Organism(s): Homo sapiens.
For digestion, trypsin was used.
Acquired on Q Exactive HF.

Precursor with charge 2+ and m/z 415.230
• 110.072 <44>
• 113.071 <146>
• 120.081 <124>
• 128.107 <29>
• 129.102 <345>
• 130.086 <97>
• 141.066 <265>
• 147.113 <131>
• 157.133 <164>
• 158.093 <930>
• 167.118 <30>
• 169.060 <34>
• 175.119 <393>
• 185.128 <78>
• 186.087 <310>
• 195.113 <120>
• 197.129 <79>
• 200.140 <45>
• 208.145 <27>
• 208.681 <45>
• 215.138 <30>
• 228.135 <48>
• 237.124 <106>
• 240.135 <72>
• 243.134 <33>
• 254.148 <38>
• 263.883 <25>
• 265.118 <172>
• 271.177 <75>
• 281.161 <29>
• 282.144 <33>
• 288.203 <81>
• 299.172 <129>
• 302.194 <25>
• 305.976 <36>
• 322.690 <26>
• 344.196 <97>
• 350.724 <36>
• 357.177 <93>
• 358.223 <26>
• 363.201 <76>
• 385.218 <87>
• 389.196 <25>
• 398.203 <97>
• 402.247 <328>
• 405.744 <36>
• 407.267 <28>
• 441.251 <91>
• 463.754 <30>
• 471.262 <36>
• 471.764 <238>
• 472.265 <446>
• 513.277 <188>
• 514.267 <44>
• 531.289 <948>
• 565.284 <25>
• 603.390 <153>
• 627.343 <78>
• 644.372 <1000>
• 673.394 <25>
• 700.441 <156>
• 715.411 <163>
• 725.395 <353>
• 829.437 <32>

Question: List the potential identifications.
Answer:
1. NALENIR 99%

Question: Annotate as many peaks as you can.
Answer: 157.133 [internal AL-CO] | 158.093 [a2] | 169.060 [b2-NH3] | 175.119 [y1] | 185.128 [internal AL] | 186.087 [b2] | 200.140 [internal NI-CO] | 215.138 [internal LE-CO] | 228.135 [internal NI] | 243.134 [internal LE] | 271.177 [a3] | 281.161 [b3-H2O] | 282.144 [b3-NH3] | 288.203 [y2] | 299.172 [b3] | 322.690 [y5++] | 357.177 [internal LEN] | 385.218 [y3-NH3] | 402.247 [y3] | 513.277 [y4-H2O] | 514.267 [y4-NH3] | 531.289 [y4] | 627.343 [y5-NH3] | 644.372 [y5] | 715.411 [y6]

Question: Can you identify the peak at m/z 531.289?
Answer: m/z 531.289 is assigned as y4, that is, the last 4 residues (ENIR), charge 1+.